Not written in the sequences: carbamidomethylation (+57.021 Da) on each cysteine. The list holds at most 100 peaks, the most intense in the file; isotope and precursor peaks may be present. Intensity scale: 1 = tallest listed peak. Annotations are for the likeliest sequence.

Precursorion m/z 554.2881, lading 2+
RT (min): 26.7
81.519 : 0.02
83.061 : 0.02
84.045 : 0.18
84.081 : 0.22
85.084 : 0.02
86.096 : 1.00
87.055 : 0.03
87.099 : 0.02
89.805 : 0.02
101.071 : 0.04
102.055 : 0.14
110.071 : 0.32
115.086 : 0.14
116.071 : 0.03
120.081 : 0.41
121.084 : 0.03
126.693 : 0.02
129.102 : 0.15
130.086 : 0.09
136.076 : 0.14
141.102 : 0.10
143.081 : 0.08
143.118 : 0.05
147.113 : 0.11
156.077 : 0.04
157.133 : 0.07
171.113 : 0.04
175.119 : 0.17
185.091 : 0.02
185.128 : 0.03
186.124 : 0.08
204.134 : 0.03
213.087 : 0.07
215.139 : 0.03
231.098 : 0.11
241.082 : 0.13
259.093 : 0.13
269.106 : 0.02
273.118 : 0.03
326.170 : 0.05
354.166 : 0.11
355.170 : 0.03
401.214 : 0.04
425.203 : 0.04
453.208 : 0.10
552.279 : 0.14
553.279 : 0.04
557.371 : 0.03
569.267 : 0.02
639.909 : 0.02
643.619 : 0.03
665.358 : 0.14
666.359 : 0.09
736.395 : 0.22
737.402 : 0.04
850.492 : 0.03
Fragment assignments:
84.045: immonium E-H2O
86.096: immonium L/I
87.099: immonium L/I isotope
102.055: a1+
136.076: immonium Y
157.133: internal IA-CO
175.119: y1+
185.128: internal IA
231.098: a2+
241.082: b2-H2O+
259.093: b2+
273.118: y2-NH3+
354.166: b3-H2O+
355.170: b3-H2O+ isotope
425.203: b4-H2O+
453.208: y3+
552.279: y4+
553.279: y4+ isotope
665.358: y5+
666.359: y5+ isotope
736.395: y6+
737.402: y6+ isotope
Likeliest peptide: EEIALVYDR
Match confidence: firm
Modifications: none
Elemental formula: C49H78N12O17
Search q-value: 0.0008
Measured neutral mass: 1106.562 Da

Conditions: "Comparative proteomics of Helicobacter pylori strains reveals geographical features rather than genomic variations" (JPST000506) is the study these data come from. The sample: organism: Helicobacter pylori. The enzyme used for digestion was trypsin.